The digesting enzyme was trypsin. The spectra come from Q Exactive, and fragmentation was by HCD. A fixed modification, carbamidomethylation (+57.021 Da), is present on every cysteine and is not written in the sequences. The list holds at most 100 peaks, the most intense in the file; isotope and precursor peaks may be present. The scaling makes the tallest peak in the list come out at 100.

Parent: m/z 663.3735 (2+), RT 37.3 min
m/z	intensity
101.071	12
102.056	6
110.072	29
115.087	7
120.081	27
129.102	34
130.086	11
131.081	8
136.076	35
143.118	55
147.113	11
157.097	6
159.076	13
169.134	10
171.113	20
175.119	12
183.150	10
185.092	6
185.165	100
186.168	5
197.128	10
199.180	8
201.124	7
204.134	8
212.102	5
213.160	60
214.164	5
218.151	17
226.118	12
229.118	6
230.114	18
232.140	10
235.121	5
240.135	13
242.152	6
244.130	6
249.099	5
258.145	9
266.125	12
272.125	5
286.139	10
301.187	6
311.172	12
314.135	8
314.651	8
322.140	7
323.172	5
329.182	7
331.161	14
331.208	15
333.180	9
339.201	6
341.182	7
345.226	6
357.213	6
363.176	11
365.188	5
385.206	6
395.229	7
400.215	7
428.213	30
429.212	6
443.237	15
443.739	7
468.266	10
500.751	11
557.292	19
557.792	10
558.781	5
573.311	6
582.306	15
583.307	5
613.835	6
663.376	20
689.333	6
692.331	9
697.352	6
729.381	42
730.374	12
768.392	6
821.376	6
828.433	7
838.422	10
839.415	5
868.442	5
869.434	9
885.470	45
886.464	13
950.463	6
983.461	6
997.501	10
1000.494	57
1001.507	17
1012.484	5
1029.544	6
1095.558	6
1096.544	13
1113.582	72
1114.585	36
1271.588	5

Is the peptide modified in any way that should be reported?
None to report.

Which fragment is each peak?
175.12 is y1; 232.14 is y2; 331.21 is y3; 468.27 is y4; 582.31 is y5; 729.38 is y6; 365.19 is y6 2+; 828.43 is y7; 885.47 is y8; 443.24 is y8 2+; 1000.49 is y9; 500.75 is y9 2+; 1113.58 is y10; 557.29 is y10 2+; 613.84 is y11 2+; 213.16 is b2; 868.44 is y8-NH3; 983.46 is y9-NH3; 1095.56 is y10-H2O; 1096.54 is y10-NH3; 185.17 is a2; 129.10 is internal GV-CO; 157.10 is internal GV; 201.12 is internal LD-CO; 229.12 is internal LD; 272.13 is internal DGV; 286.14 is internal LDG; 385.21 is internal LDGV; 110.07 is H immonium; 120.08 is F immonium; 186.17 is a2 isotope; 214.16 is b2 isotope; 443.74 is y8 2+ isotope; 557.79 is y10 2+ isotope; 583.31 is y5 isotope; 1114.59 is y10 isotope

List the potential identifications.
VILDGVFNHVGR (99%)

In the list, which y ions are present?
y1, y2, y3, y4, y5, y6, y7, y8, y9, y10 and y11.

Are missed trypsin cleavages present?
None present.

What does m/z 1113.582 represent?
The peak at m/z 1113.582 comes from y10, that is, the last 10 residues (LDGVFNHVGR), charge 1+.

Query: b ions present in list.
b2.